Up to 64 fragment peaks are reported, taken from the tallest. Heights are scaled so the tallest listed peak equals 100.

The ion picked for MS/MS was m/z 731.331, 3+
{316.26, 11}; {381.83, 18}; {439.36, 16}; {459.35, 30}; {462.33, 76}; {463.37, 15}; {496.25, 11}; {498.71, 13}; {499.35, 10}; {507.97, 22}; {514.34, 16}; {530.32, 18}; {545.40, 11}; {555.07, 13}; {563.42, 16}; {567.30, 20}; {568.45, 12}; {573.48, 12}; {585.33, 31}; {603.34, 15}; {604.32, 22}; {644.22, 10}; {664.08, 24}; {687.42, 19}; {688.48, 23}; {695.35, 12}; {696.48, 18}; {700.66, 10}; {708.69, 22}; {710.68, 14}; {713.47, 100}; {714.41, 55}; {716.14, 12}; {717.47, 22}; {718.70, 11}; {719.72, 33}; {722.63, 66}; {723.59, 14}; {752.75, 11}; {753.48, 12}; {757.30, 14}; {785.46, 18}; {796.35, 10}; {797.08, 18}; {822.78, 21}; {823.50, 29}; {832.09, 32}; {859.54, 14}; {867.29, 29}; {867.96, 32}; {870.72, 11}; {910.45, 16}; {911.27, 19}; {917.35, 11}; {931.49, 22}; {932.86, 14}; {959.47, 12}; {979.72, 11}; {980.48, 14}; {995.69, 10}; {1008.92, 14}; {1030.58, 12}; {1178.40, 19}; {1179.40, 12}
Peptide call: YASMFASSMAMPSAASAAPGASK
Match probability: 0.90
Close rivals: n/a
Chemical formula: C93H146N24O31S3; Theoretical neutral mass: 2190.9748 Da; Share of listed intensity explained: 19%; Cleavages seen: 10 of 22; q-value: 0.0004; Observed mass: 2190.971 Da; Stretches of unproven order: Y1-A2, S3-M4, A6-A10, S13-A14, A18-K23
Fragment matches:
y6: 530.32
y8: 688.48
y11: 917.35
y12^2: 507.97
y13^2: 573.48
y18^2: 797.08
y19^2: 870.72
y21^2: 979.72
b11: 1178.40
b14^2: 717.47
b16^2: 796.35
b17^2: 832.09
y5 or y11^2: 459.35
b11+i: 1179.40

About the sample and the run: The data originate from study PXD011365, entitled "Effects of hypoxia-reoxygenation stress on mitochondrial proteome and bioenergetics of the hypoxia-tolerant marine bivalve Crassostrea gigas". Species: Magallana gigas. The sample: material: gill mitochondria; extract: phosphoprotein-enriched mitochondrial proteins. Enzyme used for proteolysis: trypsin. MS2 resolution: low (0.5 m/z tolerance).